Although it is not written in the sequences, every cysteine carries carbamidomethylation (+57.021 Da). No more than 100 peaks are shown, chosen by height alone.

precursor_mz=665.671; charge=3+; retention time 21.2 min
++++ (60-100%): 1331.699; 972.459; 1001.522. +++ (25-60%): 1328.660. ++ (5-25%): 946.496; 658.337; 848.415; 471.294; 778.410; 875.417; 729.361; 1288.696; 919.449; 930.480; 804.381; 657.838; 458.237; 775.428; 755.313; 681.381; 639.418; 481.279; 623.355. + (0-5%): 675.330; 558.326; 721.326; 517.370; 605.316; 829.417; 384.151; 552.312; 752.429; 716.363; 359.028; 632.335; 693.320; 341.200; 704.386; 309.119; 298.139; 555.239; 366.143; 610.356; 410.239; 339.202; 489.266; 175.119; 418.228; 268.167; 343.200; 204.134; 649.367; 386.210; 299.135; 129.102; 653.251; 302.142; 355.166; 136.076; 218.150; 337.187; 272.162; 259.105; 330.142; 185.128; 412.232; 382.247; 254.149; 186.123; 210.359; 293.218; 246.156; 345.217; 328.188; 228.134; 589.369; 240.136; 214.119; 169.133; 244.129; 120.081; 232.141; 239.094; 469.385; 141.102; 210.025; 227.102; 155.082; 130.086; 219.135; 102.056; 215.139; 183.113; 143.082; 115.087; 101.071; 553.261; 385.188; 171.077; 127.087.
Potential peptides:
#1 TVAAPVAAAAAEPAEGEAAEAK (prob. 99%)
Modifications: none; Calculated monoisotopic mass: 1993.9956 Da; Share of listed intensity explained: 20%; Cleavages seen: 12 of 21; Taxon: Chlamydomonas reinhardtii; Observed mass: 1993.991 Da; Order not fixed by the main ion series: T1-A3, P5-A7, A10-E12, G16-E17, A19-E20, A21-K22
Explained peaks:
972.459	y10
875.417	y9
804.381	y8
681.381	b8
675.330	y7
752.429	b9
693.320	y15 2+
610.356	b7
489.266	y5
418.228	y4
343.200	b4
129.102	y1-H2O
218.150	y2
272.162	b3
254.149	b3-H2O
130.086	y1-NH3
102.056	immonium E
183.113	b2-H2O

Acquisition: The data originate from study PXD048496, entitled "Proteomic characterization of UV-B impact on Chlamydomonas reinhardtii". The sample material stems from Chlamydomonas reinhardtii. Sample conditions: material: cells, membrane-enriched pellet; treatment: UV-B; time: 16 h; medium: High Salt Medium. Digestion: trypsin. Measurements were performed with Q Exactive HF as the instrument.